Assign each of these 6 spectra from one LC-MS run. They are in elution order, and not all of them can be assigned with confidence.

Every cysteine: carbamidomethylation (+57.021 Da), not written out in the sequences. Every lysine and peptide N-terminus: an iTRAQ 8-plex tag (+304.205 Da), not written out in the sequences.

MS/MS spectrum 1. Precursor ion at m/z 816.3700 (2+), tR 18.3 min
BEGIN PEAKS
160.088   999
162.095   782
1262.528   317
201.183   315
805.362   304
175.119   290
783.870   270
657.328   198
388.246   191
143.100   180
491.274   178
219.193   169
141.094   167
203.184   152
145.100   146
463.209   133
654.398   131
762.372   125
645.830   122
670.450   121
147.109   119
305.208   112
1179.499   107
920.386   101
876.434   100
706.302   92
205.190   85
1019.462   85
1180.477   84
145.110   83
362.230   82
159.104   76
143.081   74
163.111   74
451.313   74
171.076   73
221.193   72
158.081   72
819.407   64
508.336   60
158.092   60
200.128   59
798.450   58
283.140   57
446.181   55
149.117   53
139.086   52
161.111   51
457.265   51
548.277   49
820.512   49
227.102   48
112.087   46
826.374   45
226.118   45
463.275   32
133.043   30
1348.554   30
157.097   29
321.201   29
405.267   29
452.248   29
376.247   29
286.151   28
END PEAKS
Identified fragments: immonium R-NH3 (112.087); immonium C(cam) (133.043); y1-NH3 (158.092); y1 (175.119); y2-NH3 (286.151); y3-NH3 (446.181); b1 (452.248); y3 (463.209); b2-CH4SO (548.277); y5 (706.302); b4-CH4SO (762.372); precursor-CH4SO^2+ (783.870); y6 (805.362); b4 (826.374); y7 (920.386); y8 (1019.462); y9 (1179.499)
Plausible peptides:
1. M[+15.9949]CVDVNECQR with an M+1 precursor, 0.99
Matched intensity: 23%; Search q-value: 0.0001

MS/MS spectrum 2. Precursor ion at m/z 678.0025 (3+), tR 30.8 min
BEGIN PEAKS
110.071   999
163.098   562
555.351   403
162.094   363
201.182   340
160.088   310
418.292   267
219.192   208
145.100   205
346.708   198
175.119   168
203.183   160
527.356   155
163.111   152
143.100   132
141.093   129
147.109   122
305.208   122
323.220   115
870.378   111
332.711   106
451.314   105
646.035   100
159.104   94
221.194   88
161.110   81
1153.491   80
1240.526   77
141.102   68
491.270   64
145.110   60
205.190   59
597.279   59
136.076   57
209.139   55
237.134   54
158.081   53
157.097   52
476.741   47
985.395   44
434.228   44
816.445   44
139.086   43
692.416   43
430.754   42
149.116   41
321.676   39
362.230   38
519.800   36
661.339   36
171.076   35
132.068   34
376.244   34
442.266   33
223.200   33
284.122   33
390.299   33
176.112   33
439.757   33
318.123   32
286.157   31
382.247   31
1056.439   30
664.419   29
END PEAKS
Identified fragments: immonium H (110.071); immonium Y (136.076); y1 (175.119); internal PAD (284.122); y2-NH3 (318.123); b3^2+ (346.708); a1 (390.299); b1 (418.292); b5-H2O^2+ (430.754); b5^2+ (439.757); a2 (527.356); b2 (555.351); y4 (597.279); a3 (664.419); b3 (692.416); y7 (870.378); y8 (985.395); y9 (1056.439); y10 (1153.491); y11 (1240.526)
Plausible peptides:
1. LHHVSPADSGEYVCR with an M+1 precursor, 0.99
Matched intensity: 39%; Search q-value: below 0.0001

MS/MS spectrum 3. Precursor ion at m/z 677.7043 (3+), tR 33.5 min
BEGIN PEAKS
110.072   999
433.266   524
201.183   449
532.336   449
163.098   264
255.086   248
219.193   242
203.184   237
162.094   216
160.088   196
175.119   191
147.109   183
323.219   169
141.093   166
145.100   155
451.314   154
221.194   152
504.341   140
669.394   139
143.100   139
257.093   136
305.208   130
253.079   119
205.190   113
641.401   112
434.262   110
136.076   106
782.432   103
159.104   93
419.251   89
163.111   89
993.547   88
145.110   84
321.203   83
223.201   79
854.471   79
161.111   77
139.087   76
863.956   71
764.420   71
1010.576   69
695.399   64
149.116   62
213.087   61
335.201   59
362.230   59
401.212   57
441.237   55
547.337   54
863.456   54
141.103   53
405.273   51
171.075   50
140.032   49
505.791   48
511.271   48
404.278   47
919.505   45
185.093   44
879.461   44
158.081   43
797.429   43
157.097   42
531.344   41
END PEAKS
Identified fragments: immonium H (110.072); immonium Y (136.076); y1 (175.119); cleaved tag (305.208); b1 (362.230); y3 (401.212); b2 (419.251); a3 (504.341); y9^2+ (505.791); b3 (532.336); b4 (695.399); b5-H2O (764.420); b5 (782.432); y7-NH3 (797.429); b6 (919.505); y9-NH3 (993.547); y9 (1010.576)
Plausible peptides:
1. GGIYSHTPVSLGRPER with an M+1 precursor, 0.99
Matched intensity: 32%; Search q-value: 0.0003

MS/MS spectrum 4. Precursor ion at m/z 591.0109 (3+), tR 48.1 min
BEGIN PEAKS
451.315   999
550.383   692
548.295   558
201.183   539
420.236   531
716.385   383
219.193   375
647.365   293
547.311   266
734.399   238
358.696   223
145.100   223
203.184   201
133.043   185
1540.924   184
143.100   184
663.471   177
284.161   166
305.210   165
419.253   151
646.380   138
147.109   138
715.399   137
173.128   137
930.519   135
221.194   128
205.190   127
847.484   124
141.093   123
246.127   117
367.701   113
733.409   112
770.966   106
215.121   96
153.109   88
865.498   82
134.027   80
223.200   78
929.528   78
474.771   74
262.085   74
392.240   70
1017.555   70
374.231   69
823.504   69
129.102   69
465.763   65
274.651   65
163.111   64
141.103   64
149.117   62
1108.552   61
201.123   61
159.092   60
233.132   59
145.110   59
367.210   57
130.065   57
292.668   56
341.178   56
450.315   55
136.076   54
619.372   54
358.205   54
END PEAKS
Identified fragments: immonium C(cam) (133.043); internal SL-CO (173.128); internal SL (201.123); internal TC (262.085); cleaved tag (305.210); a1 (392.240); b1 (420.236); y1 (451.315); b2 (548.295); y2 (550.383); a3 (619.372); b3 (647.365); y3 (663.471); b4-H2O (716.385); b4 (734.399); y4 (823.504); b5 (847.484); b6-H2O (930.519); b7 (1108.552)
Plausible peptides:
1. N[+0.9840]QVSLTCLVK, 0.70
2. NQ[+0.9840]VSLTCLVK, 0.25

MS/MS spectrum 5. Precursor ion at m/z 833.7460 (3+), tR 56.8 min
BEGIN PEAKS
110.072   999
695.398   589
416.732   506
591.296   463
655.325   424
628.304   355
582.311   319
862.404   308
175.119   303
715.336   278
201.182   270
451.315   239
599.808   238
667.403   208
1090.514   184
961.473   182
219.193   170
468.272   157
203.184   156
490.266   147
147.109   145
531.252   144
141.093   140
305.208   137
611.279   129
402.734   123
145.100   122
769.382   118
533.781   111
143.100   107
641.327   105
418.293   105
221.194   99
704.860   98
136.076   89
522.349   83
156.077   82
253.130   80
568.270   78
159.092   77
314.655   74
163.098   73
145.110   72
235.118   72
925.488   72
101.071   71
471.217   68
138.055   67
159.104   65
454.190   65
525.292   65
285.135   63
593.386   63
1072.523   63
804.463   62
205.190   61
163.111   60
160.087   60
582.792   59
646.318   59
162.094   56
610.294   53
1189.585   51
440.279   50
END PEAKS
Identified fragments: immonium Q (101.071); immonium H (110.072); immonium Y (136.076); y1 (175.119); internal HF (285.135); y6^2+ (314.655); b5^2+ (416.732); a1 (440.279); internal PPGSD (454.190); b1 (468.272); b6^2+ (490.266); b2 (525.292); y5 (531.252); b7^2+ (533.781); b3 (582.311); b8^2+ (591.296); y6-H2O (610.294); y6-NH3 (611.279); y6 (628.304); b9-H2O^2+ (646.318); b9^2+ (655.325); a4 (667.403); b4 (695.398); b10^2+ (704.860); y7 (715.336); b11^2+ (769.382); y8 (862.404); y9 (961.473); y10 (1090.514); y11 (1189.585)
Plausible peptides:
1. YGGLHFSDQVEVFSPPGSDR with an M+1 precursor, 0.99
Matched intensity: 65%; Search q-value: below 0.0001

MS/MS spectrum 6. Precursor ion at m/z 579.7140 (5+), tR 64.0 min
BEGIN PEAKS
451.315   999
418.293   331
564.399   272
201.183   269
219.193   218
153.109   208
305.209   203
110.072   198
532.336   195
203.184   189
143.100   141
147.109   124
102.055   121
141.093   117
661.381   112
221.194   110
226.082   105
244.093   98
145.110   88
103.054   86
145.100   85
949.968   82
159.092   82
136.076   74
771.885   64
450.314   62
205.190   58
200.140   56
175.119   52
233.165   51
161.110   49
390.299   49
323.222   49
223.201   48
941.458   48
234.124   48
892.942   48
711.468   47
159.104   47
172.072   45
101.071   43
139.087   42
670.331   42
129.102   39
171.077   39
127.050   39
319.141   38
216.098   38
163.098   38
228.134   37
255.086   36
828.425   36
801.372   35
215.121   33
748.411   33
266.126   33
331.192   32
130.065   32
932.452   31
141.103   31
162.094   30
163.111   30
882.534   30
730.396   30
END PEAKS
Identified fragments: immonium Q (101.071); immonium E (102.055); immonium H (110.072); immonium W (159.092); internal GN (172.072); internal NI-CO (200.140); internal NE-CO (216.098); internal NE-H2O (226.082); internal NI (228.134); internal NE (244.093); internal HQ (266.126); cleaved tag (305.209); internal GNF (319.141); a1 (390.299); b1 (418.293); y1 (451.315); b2 (532.336); y2 (564.399); b3 (661.381); y3 (711.468); b4-H2O (730.396); b4 (748.411); b10^2+ (771.885); b11^2+ (828.425); y5 (882.534); b12^2+ (892.942); b13-NH3^2+ (941.458); b13^2+ (949.968)
Plausible peptides:
1. INESTQNWHQLENIGNFIK with an M+1 precursor, 0.98
Matched intensity: 56%; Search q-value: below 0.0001

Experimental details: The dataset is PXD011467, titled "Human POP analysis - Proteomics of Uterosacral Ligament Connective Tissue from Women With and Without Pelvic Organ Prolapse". Sampled organism(s): Homo sapiens. Experimental condition: material: uterosacral ligament connective tissue. For digestion, trypsin was used. Tandem mass spectra were obtained on Q Exactive.